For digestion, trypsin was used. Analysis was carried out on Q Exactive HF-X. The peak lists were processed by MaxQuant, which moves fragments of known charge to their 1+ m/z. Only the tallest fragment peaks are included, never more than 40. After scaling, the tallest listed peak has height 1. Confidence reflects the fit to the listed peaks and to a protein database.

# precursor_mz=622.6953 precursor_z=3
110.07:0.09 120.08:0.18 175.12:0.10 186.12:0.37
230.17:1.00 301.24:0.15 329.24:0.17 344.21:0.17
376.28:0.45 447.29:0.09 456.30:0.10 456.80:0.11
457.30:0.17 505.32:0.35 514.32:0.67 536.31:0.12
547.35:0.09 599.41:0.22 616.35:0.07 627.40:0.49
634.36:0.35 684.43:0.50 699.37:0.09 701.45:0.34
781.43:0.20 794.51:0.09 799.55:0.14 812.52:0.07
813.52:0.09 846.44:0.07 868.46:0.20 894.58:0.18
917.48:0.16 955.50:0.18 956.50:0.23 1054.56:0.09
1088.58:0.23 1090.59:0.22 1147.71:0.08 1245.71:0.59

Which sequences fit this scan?
1. NLGIGK(tmt)VSSFEEK(tmt), 99%

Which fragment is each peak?
| m/z | ion |
|---|---|
| 230.17 | tag ion |
| 376.28 | y1 |
| 634.36 | y3 |
| 505.32 | y2 |
| 781.43 | y4 |
| 868.46 | y5 |
| 955.50 | y6 |
| 120.08 | imm F |
| 456.80 | b7^2 iso1 |
| 456.30 | b7^2 |
| 1054.56 | y7 |
| 447.29 | b7-H2O^2 |
| 794.51 | b6-H2O |
| 616.35 | y3-H2O |
| 812.52 | b6 |

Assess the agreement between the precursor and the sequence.
Computed m/z 622.6961, giving -1.3 ppm error.

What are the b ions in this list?
b6 and b7.

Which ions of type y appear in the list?
y1, y2, y3, y4, y5, y6 and y7.

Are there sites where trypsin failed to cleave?
The enzyme failed to cut after K6, giving a count of 1.